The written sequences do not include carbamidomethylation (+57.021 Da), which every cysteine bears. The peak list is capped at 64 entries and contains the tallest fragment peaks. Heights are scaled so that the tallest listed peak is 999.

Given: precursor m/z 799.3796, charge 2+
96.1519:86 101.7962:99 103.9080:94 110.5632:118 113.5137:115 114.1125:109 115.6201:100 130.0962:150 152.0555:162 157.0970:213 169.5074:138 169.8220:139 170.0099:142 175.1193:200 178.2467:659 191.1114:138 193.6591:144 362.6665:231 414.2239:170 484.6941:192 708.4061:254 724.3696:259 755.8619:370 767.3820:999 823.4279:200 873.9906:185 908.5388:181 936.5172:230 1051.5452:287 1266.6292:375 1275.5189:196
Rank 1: SPM(ox)SQDIDKYIER
Conf.: 98%
Could also be: none in contention
Modified residues: oxidation on M3; Chemical formula: C67H108N18O25S; Calculated monoisotopic mass: 1596.7454 Da; Intensity explained: 45%; Bonds covered: 7 of 12; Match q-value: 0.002; Measured neutral mass: 1596.745 Da
Fragment assignments: a2 = 157.0970 | y1 = 175.1193 | y5 = 708.4061 | y12++ = 755.8619 | precursor-CH4SO++ = 767.3820 | y6 = 823.4279 | y7 = 936.5172 | y8 = 1051.5452 | y10 = 1266.6292

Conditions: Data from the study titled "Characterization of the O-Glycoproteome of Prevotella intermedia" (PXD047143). Taxon: Prevotella intermedia ATCC 25611 = DSM 20706. Recorded for this sample: strain: ATCC 25611. Digestion protease: trypsin. The spectra were recorded on Orbitrap Fusion Lumos.